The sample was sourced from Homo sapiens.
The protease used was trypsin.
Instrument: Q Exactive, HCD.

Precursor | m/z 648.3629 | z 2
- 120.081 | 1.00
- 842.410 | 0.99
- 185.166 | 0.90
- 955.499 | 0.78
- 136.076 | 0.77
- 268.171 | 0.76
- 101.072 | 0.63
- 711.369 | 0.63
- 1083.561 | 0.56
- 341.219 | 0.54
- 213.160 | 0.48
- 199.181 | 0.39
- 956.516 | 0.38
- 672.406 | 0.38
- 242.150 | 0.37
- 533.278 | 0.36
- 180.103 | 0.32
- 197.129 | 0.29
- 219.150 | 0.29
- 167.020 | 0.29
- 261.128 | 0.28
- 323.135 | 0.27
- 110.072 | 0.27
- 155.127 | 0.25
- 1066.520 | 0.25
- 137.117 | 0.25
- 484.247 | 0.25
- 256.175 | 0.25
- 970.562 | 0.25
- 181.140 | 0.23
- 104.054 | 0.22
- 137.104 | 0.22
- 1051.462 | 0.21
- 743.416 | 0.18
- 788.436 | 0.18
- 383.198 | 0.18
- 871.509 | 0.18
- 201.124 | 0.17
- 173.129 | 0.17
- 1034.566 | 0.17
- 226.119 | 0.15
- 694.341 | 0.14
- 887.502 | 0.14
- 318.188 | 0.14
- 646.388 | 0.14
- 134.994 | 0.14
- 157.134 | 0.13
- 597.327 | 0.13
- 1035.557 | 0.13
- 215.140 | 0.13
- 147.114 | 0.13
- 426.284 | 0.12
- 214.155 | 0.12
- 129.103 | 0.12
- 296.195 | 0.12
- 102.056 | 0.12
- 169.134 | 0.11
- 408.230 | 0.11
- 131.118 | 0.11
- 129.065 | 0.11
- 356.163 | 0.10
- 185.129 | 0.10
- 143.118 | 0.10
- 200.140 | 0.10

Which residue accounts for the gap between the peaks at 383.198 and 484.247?
The spacing of 101.049 matches threonine (T), whose residue mass is 101.048.

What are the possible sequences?
VLQLMNLTDSR[+6.0201]
How sure: 0.99

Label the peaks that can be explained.
181.14: y1
268.17: y2
383.20: y3
484.25: y4
597.33: y5
711.37: y6
842.41: y7
955.50: y8
1083.56: y9
213.16: b2
341.22: b3
694.34: y6-NH3
1066.52: y9-NH3
533.28: y9-H2O++
185.17: a2
101.07: imm Q
104.05: imm M

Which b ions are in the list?
b2 and b3.